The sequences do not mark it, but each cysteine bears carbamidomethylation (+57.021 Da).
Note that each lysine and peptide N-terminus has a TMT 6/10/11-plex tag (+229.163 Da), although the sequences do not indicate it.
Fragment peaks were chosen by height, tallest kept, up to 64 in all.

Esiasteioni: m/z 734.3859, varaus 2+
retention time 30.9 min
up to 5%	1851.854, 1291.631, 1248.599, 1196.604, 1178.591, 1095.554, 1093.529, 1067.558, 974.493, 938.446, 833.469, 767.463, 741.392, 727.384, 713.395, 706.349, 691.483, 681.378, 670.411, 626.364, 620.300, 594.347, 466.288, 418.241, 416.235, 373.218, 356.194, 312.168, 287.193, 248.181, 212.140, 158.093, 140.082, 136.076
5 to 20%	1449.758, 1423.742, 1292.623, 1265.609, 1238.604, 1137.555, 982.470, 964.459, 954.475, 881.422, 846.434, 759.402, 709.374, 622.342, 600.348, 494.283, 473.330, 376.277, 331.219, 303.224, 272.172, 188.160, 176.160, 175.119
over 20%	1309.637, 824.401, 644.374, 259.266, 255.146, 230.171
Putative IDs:
1. TYQSDGTLTPR	confident
Elemental formula: C60[13C]4H103N16[15N]O22
Precursor mass error: +0.3 ppm
Intensity explained: 52%
Backbone bonds with an ion: 10 of 10
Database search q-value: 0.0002
Source protein: 5-oxoprolinase subunit A (pxpA, P42963)
Residues: 170-180
Protein's organism: Bacillus subtilis
Observed mass: 1466.757 Da
Explained peaks:
175.119: y1
272.172: y2
373.218: y3
644.374: y6
759.402: y7
846.434: y8
974.493: y9
1137.555: y10
331.219: b1
494.283: b2
622.342: b3
709.374: b4
824.401: b5
881.422: b6
982.470: b7
1095.554: b8
1196.604: b9
158.093: y1-17
255.146: y2-17
356.194: y3-17
626.364: y6-18
741.392: y7-18
964.459: b7-18
1178.591: b9-18
303.224: a1
466.288: a2
594.347: a3
681.378: a4
954.475: a7
1067.558: a8
136.076: imm Y
230.171: tag ion

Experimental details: The sample was obtained from Bacillus subtilis PY79. The sample: strain: PY79; material: mature spores; extract: high pH reversed-phase peptide fraction; fraction: 2. Proteins were subjected to digestion with trypsin. Instrument of acquisition: Orbitrap Fusion.